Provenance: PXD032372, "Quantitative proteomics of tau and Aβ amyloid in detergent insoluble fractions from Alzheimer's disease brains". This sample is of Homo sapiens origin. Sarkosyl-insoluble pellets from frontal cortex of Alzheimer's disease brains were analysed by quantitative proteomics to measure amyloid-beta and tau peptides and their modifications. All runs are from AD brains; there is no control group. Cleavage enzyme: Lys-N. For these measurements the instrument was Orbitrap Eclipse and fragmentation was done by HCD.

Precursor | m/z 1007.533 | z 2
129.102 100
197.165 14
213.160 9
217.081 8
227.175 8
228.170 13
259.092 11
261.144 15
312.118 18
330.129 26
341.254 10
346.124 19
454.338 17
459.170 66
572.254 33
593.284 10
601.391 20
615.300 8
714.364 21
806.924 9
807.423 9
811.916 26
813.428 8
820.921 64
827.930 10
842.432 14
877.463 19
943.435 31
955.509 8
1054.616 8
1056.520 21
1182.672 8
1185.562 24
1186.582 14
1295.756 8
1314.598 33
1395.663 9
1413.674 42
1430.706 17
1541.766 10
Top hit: [Acetyl]-ASEELQKDLEEVKVLLE
Conf.: almost certain
Mods: acetylation on the N-terminus
Molecular formula: C88H148N20O33
Share of listed intensity explained: 69%
Backbone bonds with an ion: 11 of 16
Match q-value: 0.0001
Protein's organism: Homo sapiens
Fragment assignments: 459.17 is b4+, 820.92 is b14++, 1413.67 is b12+, 1314.60 is b11+, 572.25 is b5+, 943.44 is b8+, 330.13 is b3+, 811.92 is b14-H2O++, 1185.56 is b10+, 1056.52 is b9+, 601.39 is y5+, 877.46 is b15++, 346.12 is int(SEE), 312.12 is b3-H2O+, 454.34 is int(KVLL), 261.14 is y2+, 228.17 is int(VK), 259.09 is int(EE), 1541.77 is b13+, 341.25 is int(KVL), 593.28 is b10++, 213.16 is int(VL), 1395.66 is b12-H2O+, 217.08 is int(SE), 227.18 is int(LL)